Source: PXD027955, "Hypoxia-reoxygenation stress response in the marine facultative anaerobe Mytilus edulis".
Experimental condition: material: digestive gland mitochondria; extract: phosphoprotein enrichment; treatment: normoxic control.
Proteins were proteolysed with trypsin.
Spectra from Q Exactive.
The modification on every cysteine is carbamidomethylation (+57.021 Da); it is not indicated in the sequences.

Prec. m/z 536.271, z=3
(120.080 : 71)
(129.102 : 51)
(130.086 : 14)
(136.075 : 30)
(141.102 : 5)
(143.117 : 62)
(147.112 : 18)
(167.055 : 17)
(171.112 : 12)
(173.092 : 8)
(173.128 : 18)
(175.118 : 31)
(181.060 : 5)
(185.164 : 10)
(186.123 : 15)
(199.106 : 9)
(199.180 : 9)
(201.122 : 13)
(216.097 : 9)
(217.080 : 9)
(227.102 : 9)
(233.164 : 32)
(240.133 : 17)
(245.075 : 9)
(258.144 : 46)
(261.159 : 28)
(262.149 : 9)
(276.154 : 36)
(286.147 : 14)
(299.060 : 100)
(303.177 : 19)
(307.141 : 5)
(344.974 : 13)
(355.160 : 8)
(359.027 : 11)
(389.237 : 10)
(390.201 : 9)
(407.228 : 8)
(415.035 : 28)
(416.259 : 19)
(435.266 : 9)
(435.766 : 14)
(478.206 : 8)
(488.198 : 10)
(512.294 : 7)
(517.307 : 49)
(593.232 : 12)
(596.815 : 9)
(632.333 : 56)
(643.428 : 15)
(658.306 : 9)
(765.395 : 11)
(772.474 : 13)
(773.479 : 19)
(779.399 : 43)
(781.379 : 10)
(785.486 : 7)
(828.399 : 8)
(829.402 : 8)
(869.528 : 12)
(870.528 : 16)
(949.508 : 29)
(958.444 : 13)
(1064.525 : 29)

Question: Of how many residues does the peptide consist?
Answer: 14 residues.

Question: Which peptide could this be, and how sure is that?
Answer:
1. GIDEKDGLFDTIQR | high

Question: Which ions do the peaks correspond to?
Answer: y1 175.118, y2 303.177, y3 416.259, y4 517.307, y5 632.333, y6 779.399, y6^2+ 390.201, y8 949.508, y9 1064.525, y10^2+ 596.815, b2 171.112, b6 658.306, b8 828.399, y2-NH3 286.147, b9-NH3 958.444, a2 143.117, a3 258.144, internal DT 217.080, internal LF-CO 233.164, internal DE 245.075, internal LF 261.159, internal DEKD 488.198, imm F 120.080, b8 isotope 829.402

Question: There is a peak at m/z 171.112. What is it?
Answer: m/z 171.112 is due to b2, that is, the first 2 residues (GI), charge 1+.

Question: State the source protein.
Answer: ubiquitinyl hydrolase 1 (MEDL_16829, A0A8S3R4V8), residues 2343 to 2356; it is shared, with other genes numbering 1.

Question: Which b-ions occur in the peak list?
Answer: b2, b6 and b8.

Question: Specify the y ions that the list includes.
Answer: y1, y2, y3, y4, y5, y6, y8, y9 and y10.